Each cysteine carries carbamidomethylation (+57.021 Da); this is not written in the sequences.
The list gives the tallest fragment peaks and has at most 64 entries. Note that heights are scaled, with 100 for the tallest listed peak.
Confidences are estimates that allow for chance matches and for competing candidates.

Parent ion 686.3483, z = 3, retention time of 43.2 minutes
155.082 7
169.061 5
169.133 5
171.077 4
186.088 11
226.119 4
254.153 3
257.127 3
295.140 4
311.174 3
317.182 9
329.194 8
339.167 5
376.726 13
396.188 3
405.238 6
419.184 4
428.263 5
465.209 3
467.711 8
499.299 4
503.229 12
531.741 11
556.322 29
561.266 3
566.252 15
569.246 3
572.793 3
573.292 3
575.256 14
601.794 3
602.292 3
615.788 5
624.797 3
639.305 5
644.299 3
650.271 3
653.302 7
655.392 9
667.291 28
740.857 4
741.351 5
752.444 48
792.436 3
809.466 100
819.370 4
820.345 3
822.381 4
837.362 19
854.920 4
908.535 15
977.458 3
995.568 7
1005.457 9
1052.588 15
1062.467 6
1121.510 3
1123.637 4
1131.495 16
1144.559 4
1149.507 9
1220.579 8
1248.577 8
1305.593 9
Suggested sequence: no reliable match
Precursor neutral mass: 2056.023 Da

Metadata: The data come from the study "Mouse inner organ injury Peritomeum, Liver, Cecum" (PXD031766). The biological source of the sample is Mus musculus. Sample conditions: strain: C57BL/6J; genotype: wild type; material: peritoneum; site: original labeled patch; treatment: surface matrix labeling with NHS-biotin and distant injury; time: 24 hours post injury; extract: streptavidin pulldown of biotin-labeled matrix. Digestion of the proteins employed trypsin. How were the spectra acquired? On Q Exactive HF, using HCD.